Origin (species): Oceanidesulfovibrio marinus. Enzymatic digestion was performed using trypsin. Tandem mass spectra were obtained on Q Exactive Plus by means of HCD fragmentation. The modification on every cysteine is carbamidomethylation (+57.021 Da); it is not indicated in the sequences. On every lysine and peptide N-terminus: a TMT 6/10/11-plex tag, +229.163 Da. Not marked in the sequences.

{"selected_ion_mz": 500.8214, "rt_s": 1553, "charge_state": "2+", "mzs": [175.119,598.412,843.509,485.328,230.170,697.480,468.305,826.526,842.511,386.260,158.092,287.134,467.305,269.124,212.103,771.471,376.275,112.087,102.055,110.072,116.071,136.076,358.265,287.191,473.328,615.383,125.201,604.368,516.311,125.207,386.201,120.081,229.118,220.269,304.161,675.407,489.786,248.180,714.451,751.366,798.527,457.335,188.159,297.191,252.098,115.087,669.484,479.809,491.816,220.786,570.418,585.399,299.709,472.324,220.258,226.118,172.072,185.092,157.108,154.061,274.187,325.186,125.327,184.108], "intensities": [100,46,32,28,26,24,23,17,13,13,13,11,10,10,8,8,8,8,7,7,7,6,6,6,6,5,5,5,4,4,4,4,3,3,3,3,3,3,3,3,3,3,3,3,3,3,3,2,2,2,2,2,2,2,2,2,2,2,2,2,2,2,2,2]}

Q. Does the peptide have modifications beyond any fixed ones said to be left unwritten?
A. None.

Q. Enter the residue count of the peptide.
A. Its length is 7 residues.

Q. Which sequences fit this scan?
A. GVVLVER
Match confidence: 0.99
Close rivals: none in contention

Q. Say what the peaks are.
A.
- 175.12: y1 +R
- 304.16: y2 +E
- 516.31: y4 +LV
- 615.38: y5 +V
- 714.45: y6 +V
- 287.19: b1 +G
- 386.26: b2 +V
- 485.33: b3 +V
- 598.41: b4 +L
- 697.48: b5 +V
- 826.53: b6 +E
- 157.11: y1-H2O
- 158.09: y1-NH3
- 287.13: y2-NH3
- 386.20: y3-NH3
- 358.27: a2
- 457.34: a3
- 570.42: a4
- 669.48: a5
- 798.53: a6
- 491.82: precursor-H2O^2
- 229.12: internal VE
- 102.06: immonium E
- 112.09: immonium R-NH3
- 230.17: cleaved tag

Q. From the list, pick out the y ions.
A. y1, y2, y4, y5 and y6.

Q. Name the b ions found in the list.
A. b1, b2, b3, b4, b5 and b6.

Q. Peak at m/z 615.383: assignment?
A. mz=615.383; ion=y5; description=the last 5 residues (VLVER), charge 1+

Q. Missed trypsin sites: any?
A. None present.